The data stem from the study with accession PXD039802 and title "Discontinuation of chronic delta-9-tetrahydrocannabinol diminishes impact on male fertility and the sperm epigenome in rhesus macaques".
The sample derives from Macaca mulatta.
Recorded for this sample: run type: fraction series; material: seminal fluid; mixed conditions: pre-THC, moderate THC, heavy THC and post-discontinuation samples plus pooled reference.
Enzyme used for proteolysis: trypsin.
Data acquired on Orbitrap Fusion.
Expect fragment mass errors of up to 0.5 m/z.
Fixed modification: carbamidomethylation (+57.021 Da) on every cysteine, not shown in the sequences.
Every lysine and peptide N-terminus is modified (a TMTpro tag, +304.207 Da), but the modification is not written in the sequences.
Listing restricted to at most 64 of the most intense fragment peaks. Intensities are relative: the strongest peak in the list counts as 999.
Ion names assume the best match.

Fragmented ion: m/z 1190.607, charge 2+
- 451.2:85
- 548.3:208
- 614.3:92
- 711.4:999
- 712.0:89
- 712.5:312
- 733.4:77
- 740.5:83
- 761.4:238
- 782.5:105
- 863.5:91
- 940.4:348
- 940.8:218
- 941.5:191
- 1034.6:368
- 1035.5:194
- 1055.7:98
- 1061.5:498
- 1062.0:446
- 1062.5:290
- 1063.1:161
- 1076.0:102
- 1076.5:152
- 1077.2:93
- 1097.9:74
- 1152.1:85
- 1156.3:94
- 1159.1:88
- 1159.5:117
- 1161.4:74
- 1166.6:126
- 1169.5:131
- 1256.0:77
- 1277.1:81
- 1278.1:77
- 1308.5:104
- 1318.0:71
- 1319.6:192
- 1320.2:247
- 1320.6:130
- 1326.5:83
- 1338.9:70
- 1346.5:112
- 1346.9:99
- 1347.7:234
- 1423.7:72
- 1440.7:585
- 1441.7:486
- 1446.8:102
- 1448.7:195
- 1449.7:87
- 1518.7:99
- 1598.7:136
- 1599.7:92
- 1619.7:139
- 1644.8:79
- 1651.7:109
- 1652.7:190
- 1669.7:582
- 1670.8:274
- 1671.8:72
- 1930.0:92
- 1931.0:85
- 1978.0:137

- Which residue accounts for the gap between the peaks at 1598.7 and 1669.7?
  The distance between the peaks is 71.0, which fits the residue mass of alanine (A), 71.0.

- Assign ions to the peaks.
  451.2 y1
614.3 y2
711.4 y3
733.4 a4
761.4 b4
782.5 y4
940.4 y6
1034.6 b7
1035.5 b7 M+1
1055.7 y7
1166.6 y8-NH3
1308.5 b9-NH3
1346.5 y9
1423.7 b10-NH3
1440.7 b10
1441.7 b10 M+1
1518.7 y11
1598.7 b12
1599.7 b12 M+1
1619.7 y12
1651.7 b13-H2O
1652.7 b13-NH3
1669.7 b13
1670.8 b13 M+1
1930.0 b15
1931.0 b15 M+1

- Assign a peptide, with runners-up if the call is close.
    VGNWTGDYQDGTAPYK, probability 0.99

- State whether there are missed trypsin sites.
  Count: 0.

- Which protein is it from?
  Protein-glutamine gamma-glutamyltransferase 4 (TGM4, A0A5F8AHV0), residues 230 to 245; the same sequence is also encoded elsewhere (other genes: 1).

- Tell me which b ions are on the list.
  b4, b7, b10, b12, b13 and b15.

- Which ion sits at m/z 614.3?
  The signal at m/z 614.3 corresponds to y2, namely the last 2 residues (YK), charge 1+.